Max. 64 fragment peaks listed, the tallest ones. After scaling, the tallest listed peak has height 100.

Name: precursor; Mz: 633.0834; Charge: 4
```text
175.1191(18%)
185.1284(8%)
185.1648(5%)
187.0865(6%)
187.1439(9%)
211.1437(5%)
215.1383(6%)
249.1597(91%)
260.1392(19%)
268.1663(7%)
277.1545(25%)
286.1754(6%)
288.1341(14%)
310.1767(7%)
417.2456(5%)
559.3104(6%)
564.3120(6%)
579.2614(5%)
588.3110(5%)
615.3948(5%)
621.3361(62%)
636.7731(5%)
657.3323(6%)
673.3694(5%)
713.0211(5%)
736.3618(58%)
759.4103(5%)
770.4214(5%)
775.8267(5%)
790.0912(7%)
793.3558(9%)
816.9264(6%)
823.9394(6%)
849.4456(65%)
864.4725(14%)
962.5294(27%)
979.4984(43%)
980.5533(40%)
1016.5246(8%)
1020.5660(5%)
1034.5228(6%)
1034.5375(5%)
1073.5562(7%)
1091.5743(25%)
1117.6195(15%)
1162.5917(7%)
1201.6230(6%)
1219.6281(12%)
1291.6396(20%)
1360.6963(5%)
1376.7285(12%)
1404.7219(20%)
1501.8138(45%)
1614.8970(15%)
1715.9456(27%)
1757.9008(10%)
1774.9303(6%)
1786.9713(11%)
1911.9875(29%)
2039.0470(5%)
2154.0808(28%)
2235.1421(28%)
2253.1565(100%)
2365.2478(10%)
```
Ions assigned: y20 at 2253.16 | a2 at 249.16 | y7 at 849.45 | y5 at 621.34 | y6 at 736.36 | y16 at 1911.99 | y20-H2O at 2235.14 | y19 at 2154.08 | y8 at 962.53 | b2 at 277.15 | y9 at 1091.57 | y1 at 175.12 | y10 at 1219.63 | y15-NH3 at 1757.90 | y9-H2O at 1073.56 | y10-H2O at 1201.62 | y15 at 1774.93 | y14++ at 823.94 | y4 at 564.31 | y3 at 417.25
Suggested sequence: YIVNGAHQADKLQEILDGFIER, 99%
PTMs: none
Elemental formula: C113H177N31O35
Monoisotopic mass: 2528.3023 Da
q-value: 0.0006
From protein: Eukaryotic translation initiation factor 5 (NEMVEDRAFT_v1g99103, A7RZU8)
Residues: 75-96
Organism: Nematostella vectensis
Neutral mass: 2528.304 Da
Order not fixed by the main ion series: Y1-I2, N4-A6, A9-L12, I20-E21

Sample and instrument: Sample organism: Nematostella vectensis. Proteolytic enzyme: trypsin. Mass spectrometer used: Q Exactive. Note that fragments of known charge are reported as if singly charged.